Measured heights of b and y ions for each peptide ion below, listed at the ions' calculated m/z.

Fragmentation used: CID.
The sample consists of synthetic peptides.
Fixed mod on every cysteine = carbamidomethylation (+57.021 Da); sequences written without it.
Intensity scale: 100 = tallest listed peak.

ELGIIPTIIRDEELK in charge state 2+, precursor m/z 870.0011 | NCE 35
(243.134 1%) (b2)
(260.197 2%) (y2)
(300.155 2%) (b3)
(389.239 1%) (y3)
(413.239 10%) (b4)
(451.751 1%) (y7^2+)
(508.293 3%) (y8^2+)
(518.282 5%) (y4)
(526.324 4%) (b5)
(553.850 1%) (b10^2+)
(558.817 1%) (y9^2+)
(607.343 14%) (y10^2+)
(611.364 1%) (b11^2+)
(623.376 1%) (b6)
(633.309 2%) (y5)
(663.885 15%) (y11^2+)
(675.885 1%) (b12^2+)
(720.427 2%) (y12^2+)
(724.424 2%) (b7)
(740.406 2%) (b13^2+)
(748.938 12%) (y13^2+)
(789.410 5%) (y6)
(796.948 1%) (b14^2+)
(805.480 11%) (y14^2+)
(837.508 3%) (b8)
(902.494 7%) (y7)
(950.592 1%) (b9)
(1015.578 2%) (y8)
(1106.693 1%) (b10)
(1116.626 3%) (y9)
(1213.679 100%) (y10)
(1221.720 10%) (b11)
(1326.763 15%) (y11)
(1350.763 4%) (b12)
(1439.847 1%) (y12)
(1479.805 12%) (b13)
(1496.868 1%) (y13)
(1592.889 6%) (b14)
(1609.952 1%) (y14)

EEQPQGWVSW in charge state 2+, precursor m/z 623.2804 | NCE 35
(205.097 84%) (y1)
(259.092 5%) (b2)
(292.129 41%) (y2)
(387.151 56%) (b3)
(391.198 79%) (y3)
(484.204 13%) (b4)
(577.277 27%) (y4)
(612.262 45%) (b5)
(634.298 21%) (y5)
(669.284 15%) (b6)
(762.357 18%) (y6)
(855.363 77%) (b7)
(859.410 86%) (y7)
(954.432 61%) (b8)
(987.468 5%) (y8)
(1041.464 100%) (b9)
(1116.511 6%) (y9)

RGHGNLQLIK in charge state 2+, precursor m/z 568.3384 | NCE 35
(214.130 1%) (b2)
(260.197 10%) (y2)
(261.630 2%) (b5^2+)
(307.715 1%) (y5^2+)
(318.172 3%) (b6^2+)
(351.189 2%) (b3)
(364.737 1%) (y6^2+)
(373.281 14%) (y3)
(382.202 89%) (b7^2+)
(408.210 1%) (b4)
(438.744 100%) (b8^2+)
(461.777 1%) (y8^2+)
(490.288 2%) (y9^2+)
(495.286 19%) (b9^2+)
(501.340 3%) (y4)
(522.253 4%) (b5)
(614.424 1%) (y5)
(635.337 9%) (b6)
(728.466 1%) (y6)
(763.396 28%) (b7)
(785.488 3%) (y7)
(876.480 45%) (b8)
(922.547 2%) (y8)
(979.568 3%) (y9)
(989.564 39%) (b9)

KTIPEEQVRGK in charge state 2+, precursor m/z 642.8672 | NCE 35
(204.134 1%) (y2)
(230.150 2%) (b2)
(285.168 1%) (b5^2+)
(294.185 1%) (y5^2+)
(343.234 11%) (b3)
(349.690 1%) (b6^2+)
(358.706 1%) (y6^2+)
(360.235 2%) (y3)
(423.227 1%) (y7^2+)
(440.287 1%) (b4)
(459.304 2%) (y4)
(463.253 3%) (b8^2+)
(471.754 32%) (y8^2+)
(528.296 20%) (y9^2+)
(541.304 4%) (b9^2+)
(569.329 9%) (b5)
(569.814 9%) (b10^2+)
(578.820 53%) (y10^2+)
(587.362 6%) (y5)
(698.372 3%) (b6)
(716.405 7%) (y6)
(826.430 1%) (b7)
(845.448 3%) (y7)
(925.499 5%) (b8)
(942.500 100%) (y8)
(1055.584 9%) (y9)
(1081.600 1%) (b9)
(1138.621 2%) (b10)
(1156.632 9%) (y10)

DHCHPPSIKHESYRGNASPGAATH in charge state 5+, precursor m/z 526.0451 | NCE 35
(156.077 10%) (y1)
(184.066 1%) (b4^3+)
(200.103 1%) (y4^2+)
(207.066 1%) (b3^2+)
(216.417 1%) (b5^3+)
(228.614 1%) (y5^2+)
(253.093 16%) (b2)
(257.124 5%) (y2)
(277.140 58%) (y6^2+)
(315.473 2%) (b8^3+)
(320.656 2%) (y7^2+)
(324.121 2%) (b5^2+)
(328.162 4%) (y3)
(346.841 1%) (y11^3+)
(356.175 1%) (y8^2+)
(358.171 1%) (b9^3+)
(372.648 1%) (b6^2+)
(399.199 7%) (y4)
(401.195 2%) (y12^3+)
(403.858 4%) (b10^3+)
(413.124 10%) (b3)
(413.196 10%) (y9^2+)
(416.164 5%) (b7^2+)
(446.872 5%) (b11^3+)
(456.220 28%) (y5)
(472.706 3%) (b8^2+)
(475.882 4%) (b12^3+)
(518.906 9%) (y15^3+)
(530.237 1%) (b13^3+)
(536.753 8%) (b9^2+)
(550.183 36%) (b4)
(553.273 68%) (y6)
(561.605 2%) (y16^3+)
(582.271 3%) (b14^3+)
(599.299 3%) (y17^3+)
(601.278 8%) (b15^3+)
(601.289 8%) (y12^2+)
(605.283 4%) (b10^2+)
(628.310 10%) (y18^3+)
(644.805 20%) (y13^2+)
(647.235 1%) (b5)
(662.971 34%) (b17^3+)
(669.804 3%) (b11^2+)
(691.982 83%) (b18^3+)
(693.012 100%) (y20^3+)
(709.326 24%) (y14^2+)
(711.342 2%) (y8)
(713.320 1%) (b12^2+)
(724.333 1%) (b19^3+)
(738.698 2%) (y21^3+)
(743.340 7%) (b20^3+)
(744.288 4%) (b6)
(767.019 20%) (b21^3+)
(777.856 3%) (y15^2+)
(790.698 10%) (b22^3+)
(794.852 1%) (b13^2+)
(824.380 1%) (b23^3+)
(825.385 1%) (y9)
(831.320 4%) (b7)
(837.728 1%) (y23^3+)
(872.902 1%) (b14^2+)
(882.406 1%) (y10)
(898.445 1%) (y17^2+)
(941.961 1%) (y18^2+)
(944.404 4%) (b8)
(958.434 1%) (b16^2+)
(990.488 1%) (y19^2+)
(993.953 1%) (b17^2+)
(1037.469 1%) (b18^2+)
(1038.508 1%) (y11)
(1072.499 2%) (b9)
(1107.544 1%) (y21^2+)
(1114.506 1%) (b20^2+)
(1187.559 1%) (y22^2+)

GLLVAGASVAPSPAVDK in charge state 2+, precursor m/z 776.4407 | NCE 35
(262.140 3%) (y2)
(284.197 3%) (b3)
(361.208 2%) (y3)
(383.265 4%) (b4)
(432.245 1%) (y4)
(442.248 1%) (y9^2+)
(454.302 6%) (b5)
(511.324 4%) (b6)
(521.282 1%) (y11^2+)
(529.298 14%) (y5)
(582.361 10%) (b7)
(585.312 1%) (y13^2+)
(616.330 4%) (y6)
(634.846 2%) (y14^2+)
(669.393 12%) (b8)
(691.388 1%) (y15^2+)
(713.383 100%) (y7)
(768.461 1%) (b9)
(784.420 66%) (y8)
(839.499 39%) (b10)
(883.488 21%) (y9)
(936.551 1%) (b11)
(970.520 27%) (y10)
(1023.583 6%) (b12)
(1041.557 6%) (y11)
(1098.579 20%) (y12)
(1120.636 1%) (b13)
(1169.616 11%) (y13)
(1191.673 2%) (b14)
(1268.684 1%) (y14)
(1290.742 6%) (b15)
(1381.769 1%) (y15)
(1405.769 1%) (b16)

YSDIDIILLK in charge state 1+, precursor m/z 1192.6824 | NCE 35
(366.130 4%) (b3)
(373.281 10%) (y3)
(479.214 14%) (b4)
(486.365 23%) (y4)
(594.241 36%) (b5)
(599.449 37%) (y5)
(707.325 57%) (b6)
(714.476 13%) (y6)
(820.409 75%) (b7)
(827.560 42%) (y7)
(933.493 100%) (b8)
(942.587 16%) (y8)
(1046.577 37%) (b9)

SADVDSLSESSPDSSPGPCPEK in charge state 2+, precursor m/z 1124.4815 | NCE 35
(373.172 3%) (b4)
(373.208 3%) (y3)
(488.199 2%) (b5)
(575.231 1%) (b6)
(630.292 7%) (y5)
(687.313 4%) (y6)
(688.315 10%) (b7)
(737.312 1%) (y14^2+)
(775.347 4%) (b8)
(780.828 1%) (y15^2+)
(784.366 67%) (y7)
(871.398 16%) (y8)
(880.886 1%) (y17^2+)
(904.389 12%) (b9)
(938.399 4%) (y18^2+)
(958.430 12%) (y9)
(991.421 12%) (b10)
(1045.447 2%) (y20^2+)
(1073.457 2%) (y10)
(1078.453 19%) (b11)
(1170.510 100%) (y11)
(1175.506 1%) (b12)
(1257.542 38%) (y12)
(1290.533 6%) (b13)
(1344.574 38%) (y13)
(1377.565 5%) (b14)
(1464.597 21%) (b15)
(1473.616 12%) (y14)
(1560.648 40%) (y15)
(1561.650 28%) (b16)
(1618.672 2%) (b17)
(1673.732 3%) (y16)
(1715.724 1%) (b18)
(1760.764 4%) (y17)
(1875.755 9%) (b19)
(1875.791 9%) (y18)